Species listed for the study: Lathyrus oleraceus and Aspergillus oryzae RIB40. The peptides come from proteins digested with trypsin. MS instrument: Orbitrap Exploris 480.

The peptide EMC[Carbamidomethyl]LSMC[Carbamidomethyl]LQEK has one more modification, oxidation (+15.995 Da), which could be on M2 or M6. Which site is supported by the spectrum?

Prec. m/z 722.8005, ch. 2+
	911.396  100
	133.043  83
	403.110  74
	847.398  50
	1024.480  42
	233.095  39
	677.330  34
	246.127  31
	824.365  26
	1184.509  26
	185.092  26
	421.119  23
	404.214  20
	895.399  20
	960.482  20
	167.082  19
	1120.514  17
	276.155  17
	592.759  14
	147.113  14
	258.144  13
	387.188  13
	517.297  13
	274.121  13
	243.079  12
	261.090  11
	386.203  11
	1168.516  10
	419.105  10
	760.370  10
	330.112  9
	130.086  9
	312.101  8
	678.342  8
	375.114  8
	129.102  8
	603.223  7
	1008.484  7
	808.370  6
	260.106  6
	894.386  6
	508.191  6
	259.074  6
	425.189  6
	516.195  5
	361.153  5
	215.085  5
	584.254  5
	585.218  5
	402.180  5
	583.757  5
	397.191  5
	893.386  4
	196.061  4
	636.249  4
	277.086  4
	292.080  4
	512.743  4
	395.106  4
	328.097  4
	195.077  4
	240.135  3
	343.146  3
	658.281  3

What is seen for y6 at 824.365, y7 at 911.396 and y8 at 1024.480 fits M6 and does not fit M2. The peptide is EMC[Carbamidomethyl]LSM[Oxidation]C[Carbamidomethyl]LQEK; the site is M6.

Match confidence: 0.99
What each peak is:
y1-H2O 129.102
y1-NH3 130.086
imm. C(cam) 133.043
y1 147.113
a2 233.095
b2-H2O 243.079
internal C[Carbamidomethyl]L-CO 246.127
y2-H2O 258.144
b2 261.090
internal C[Carbamidomethyl]L 274.121
y2 276.155
internal MC[Carbamidomethyl] 292.080
internal C[Carbamidomethyl]LS-H2O 343.146
internal C[Carbamidomethyl]LS 361.153
y3-H2O 386.203
y3-NH3 387.188
internal SM[Oxidation]C[Carbamidomethyl] 395.106
internal C[Carbamidomethyl]LQ 402.180
b3-H2O 403.110
y3 404.214
b3 421.119
internal C[Carbamidomethyl]LSM[Oxidation] 508.191
y8^2+ 512.743
b4-H2O 516.195
y4 517.297
y9-H2O^2+ 583.757
y9-H2O^2+ 13C 584.254
y9^2+ 592.759
b5-H2O 603.223
y10^2+ 658.281
y5 677.330
y6-CH4SO 760.370
y6 824.365
y7-CH4SO 847.398
y7-H2O 893.386
y7 911.396
y8-CH4SO 960.482
y8 1024.480
y9-CH4SO 1120.514
y9 1184.509